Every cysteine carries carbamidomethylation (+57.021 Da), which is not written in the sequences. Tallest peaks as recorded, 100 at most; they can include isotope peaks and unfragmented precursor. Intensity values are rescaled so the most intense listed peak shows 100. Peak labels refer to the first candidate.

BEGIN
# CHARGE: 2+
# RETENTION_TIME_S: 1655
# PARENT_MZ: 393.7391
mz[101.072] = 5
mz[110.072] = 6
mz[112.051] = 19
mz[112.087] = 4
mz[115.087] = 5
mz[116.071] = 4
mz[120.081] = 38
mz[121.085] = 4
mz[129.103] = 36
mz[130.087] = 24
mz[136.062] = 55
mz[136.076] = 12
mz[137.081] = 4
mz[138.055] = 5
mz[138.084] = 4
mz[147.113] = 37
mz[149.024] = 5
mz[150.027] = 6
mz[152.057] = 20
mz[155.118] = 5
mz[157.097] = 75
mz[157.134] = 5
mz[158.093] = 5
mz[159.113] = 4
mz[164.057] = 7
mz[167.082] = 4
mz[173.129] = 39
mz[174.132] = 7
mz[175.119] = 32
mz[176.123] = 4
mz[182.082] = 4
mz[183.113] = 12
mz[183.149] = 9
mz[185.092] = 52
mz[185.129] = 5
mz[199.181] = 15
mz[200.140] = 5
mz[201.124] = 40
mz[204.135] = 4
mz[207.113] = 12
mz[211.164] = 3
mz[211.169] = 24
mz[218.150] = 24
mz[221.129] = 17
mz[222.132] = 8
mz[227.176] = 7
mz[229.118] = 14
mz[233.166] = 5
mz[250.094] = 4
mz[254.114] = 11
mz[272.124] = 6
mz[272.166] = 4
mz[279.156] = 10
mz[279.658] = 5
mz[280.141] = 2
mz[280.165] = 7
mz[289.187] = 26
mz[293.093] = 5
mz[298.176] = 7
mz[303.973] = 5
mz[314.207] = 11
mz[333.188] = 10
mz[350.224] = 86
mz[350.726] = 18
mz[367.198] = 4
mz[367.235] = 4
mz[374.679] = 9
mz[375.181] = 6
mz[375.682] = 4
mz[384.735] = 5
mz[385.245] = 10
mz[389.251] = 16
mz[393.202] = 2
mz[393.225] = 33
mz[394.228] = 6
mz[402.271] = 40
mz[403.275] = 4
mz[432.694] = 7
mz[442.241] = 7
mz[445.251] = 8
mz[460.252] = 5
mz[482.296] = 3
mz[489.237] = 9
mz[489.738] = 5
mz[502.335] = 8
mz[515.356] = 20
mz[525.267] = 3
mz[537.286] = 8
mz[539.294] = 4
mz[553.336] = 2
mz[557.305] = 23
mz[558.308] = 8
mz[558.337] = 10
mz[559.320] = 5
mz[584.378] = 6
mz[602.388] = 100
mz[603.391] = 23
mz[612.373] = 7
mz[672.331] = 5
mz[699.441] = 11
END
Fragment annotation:
147.113	y1
218.150	y2
289.187	y3
402.271	y4
515.356	y5
602.388	y6
699.441	y7
350.224	y7^2
185.092	b2
272.124	b3
129.103	y1-H2O
130.087	y1-NH3
200.140	y2-H2O
201.124	y2-NH3
385.245	y4-NH3
584.378	y6-H2O
167.082	b2-H2O
254.114	b3-H2O
367.198	b4-H2O
157.097	a2
384.735	parent-H2O^2
157.134	LA-CO internal
185.129	LA internal
199.181	IL-CO internal
227.176	IL internal
280.165	PSI-H2O internal
298.176	PSI internal
314.207	SIL internal
482.296	PSILA internal
553.336	PSILAA internal
350.726	y7^2 13C
403.275	y4 13C
603.391	y6 13C
Plausible peptides:
1. SPSILAAK (99%)
Mods: none
Formula: C35H63N9O11
Monoisotopic mass: 785.4647 Da
Precursor mass error: -1.3 ppm
Intensity explained: 53%
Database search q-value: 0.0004
Neutral mass: 785.464 Da

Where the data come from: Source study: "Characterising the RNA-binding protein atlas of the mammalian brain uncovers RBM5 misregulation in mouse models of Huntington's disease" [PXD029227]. The sample analysed here came from Mus musculus. The sample: material: brain hemisphere dissociated cells; genotype: wild type (R6/2 littermate); treatment: UV cross-linked (254 nm); extract: oligo(dT) pull-down of RNA-bound peptides; method: Q Exactive HF, C18 nanoLC, DDA. Digestion of the proteins employed trypsin. Fragmentation was carried out by HCD.